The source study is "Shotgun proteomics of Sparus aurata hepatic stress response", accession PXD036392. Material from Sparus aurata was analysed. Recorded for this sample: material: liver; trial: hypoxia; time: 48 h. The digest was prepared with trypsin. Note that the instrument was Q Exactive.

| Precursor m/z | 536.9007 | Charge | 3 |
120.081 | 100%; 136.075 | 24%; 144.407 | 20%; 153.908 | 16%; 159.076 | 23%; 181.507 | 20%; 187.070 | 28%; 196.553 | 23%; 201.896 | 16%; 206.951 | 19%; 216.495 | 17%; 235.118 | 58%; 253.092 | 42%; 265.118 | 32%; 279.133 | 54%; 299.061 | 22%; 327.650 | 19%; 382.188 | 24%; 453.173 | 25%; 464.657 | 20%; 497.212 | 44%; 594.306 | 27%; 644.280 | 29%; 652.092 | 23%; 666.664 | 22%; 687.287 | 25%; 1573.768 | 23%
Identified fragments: 279.13 [y2 +PY] | 187.07 [b2 +DA] | 453.17 [b4 +EH] | 687.29 [b6 +PH] | 159.08 [a2] | 382.19 [internal PHF] | 497.21 [internal PFHD] | 120.08 [immonium F] | 136.08 [immonium Y]
Peptide: DAEHPHFPFHDPY
Chance of being right: 90%
Modifications: none | Calculated monoisotopic mass: 1607.6793 Da | Precursor mass error: +0.6 ppm | Intensity explained: 44% | From protein: alcohol dehydrogenase (NADP(+)) (akr1a1a, A0A671VS04) | Organism: Sparus aurata | Order not shown by the fragments: D1-A2, E3-H4, P5-H6, F7-D11, P12-Y13